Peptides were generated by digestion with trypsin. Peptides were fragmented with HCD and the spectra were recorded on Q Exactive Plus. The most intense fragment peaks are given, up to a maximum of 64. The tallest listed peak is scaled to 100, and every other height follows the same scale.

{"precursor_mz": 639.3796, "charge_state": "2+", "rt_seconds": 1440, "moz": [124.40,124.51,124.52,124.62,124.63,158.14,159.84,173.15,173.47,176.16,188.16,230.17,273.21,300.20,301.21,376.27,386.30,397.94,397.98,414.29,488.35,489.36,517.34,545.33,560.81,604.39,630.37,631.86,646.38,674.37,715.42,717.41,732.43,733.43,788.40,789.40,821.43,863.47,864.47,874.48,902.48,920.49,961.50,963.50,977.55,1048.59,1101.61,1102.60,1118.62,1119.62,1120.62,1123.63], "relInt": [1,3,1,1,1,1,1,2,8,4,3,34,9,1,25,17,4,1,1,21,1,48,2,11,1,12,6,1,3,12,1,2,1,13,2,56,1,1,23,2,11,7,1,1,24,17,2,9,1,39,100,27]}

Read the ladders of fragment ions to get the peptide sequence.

Precursor m/z 639.3796, charge 2+, neutral mass 1276.745 Da.

From a start of water plus a proton (19.018), the y ions read from the C-terminal end:
y1 376.27: +357.25 = K(+229.16)
y2 489.36: +113.09 = L/I
y3 604.39: +115.03 = D
y4 733.43: +129.04 = E
y5 864.47: +131.04 = M
y6 977.55: +113.08 = L/I
Last y ion to whole peptide (MH+): 300.20 = A with the terminal +229.16

The b series is read from the N-terminus and starts from a proton (1.007):
b1 301.21: +300.20 = A with the terminal +229.16
b2 414.29: +113.08 = L/I
b3 545.33: +131.04 = M
b4 674.37: +129.04 = E
b5 789.40: +115.03 = D
b6 902.48: +113.08 = L/I
From the last b ion to the whole peptide (MH+ - H2O): 357.26 = K(+229.16)

Sequence matched: (+229.16)-ALMEDLK(+229.16) (theoretical mass 1276.747 Da). The masses do not tell L from I, so that choice is not read from the ladders.

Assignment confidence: 0.99
Peak assignments:
b5	789.40
y2	489.36
intact tag	230.17
b1	301.21
y6	977.55
y5	864.47
b2	414.29
y1	376.27
y4	733.43
b4	674.37
y3	604.39
b3	545.33
b6	902.48
a1	273.21
prec-H2O++	630.37
a2	386.30
a4	646.38
a3	517.34
a6	874.48
y4-H2O	715.42